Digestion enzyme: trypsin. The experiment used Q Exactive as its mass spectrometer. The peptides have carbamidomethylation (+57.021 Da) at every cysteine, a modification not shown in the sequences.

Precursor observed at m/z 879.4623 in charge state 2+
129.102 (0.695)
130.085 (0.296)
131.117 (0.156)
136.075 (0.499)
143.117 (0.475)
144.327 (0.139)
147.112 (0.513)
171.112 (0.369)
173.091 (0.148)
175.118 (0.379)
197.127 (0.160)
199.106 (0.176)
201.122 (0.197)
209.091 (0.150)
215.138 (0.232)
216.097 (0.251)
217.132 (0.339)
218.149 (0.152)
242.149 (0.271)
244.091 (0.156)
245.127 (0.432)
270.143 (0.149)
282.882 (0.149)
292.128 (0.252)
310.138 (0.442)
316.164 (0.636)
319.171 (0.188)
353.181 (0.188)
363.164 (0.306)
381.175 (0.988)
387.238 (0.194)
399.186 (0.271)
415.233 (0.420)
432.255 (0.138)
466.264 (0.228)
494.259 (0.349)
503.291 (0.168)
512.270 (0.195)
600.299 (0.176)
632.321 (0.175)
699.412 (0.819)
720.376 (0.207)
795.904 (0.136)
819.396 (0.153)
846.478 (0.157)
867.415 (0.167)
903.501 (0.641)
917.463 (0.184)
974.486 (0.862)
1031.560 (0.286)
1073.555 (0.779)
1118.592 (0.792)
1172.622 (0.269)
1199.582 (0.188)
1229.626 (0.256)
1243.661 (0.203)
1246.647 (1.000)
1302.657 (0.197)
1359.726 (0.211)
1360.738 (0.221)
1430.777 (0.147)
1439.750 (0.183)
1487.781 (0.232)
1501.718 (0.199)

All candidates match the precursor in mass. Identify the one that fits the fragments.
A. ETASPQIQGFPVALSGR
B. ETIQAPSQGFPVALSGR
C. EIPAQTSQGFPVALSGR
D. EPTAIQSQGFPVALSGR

Choice D, EPTAIQSQGFPVALSGR. How many b and y ions does each candidate match? 9 for A, 10 for B, 10 for C and 15 for D.

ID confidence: firm, 99%
What each peak is: 143.117 internal VA-CO | 171.112 internal VA | 173.091 internal TA | 175.118 y1 | 197.127 internal PV | 199.106 a2 | 201.122 internal LS | 209.091 b2-H2O | 216.097 internal QS | 217.132 internal FP-CO | 242.149 internal IQ | 245.127 internal FP | 270.143 internal PTA | 310.138 b3-H2O | 319.171 y3 | 381.175 b4-H2O | 399.186 b4 | 415.233 y4-NH3 | 432.255 y4 | 494.259 b5-H2O | 503.291 y5 | 512.270 b5 | 699.412 y7 | 846.478 y8 | 903.501 y9 | 1031.560 y10 | 1118.592 y11 | 1229.626 y12-NH3 | 1246.647 y12 | 1359.726 y13 | 1360.738 y13 13C | 1430.777 y14 | 1439.750 b14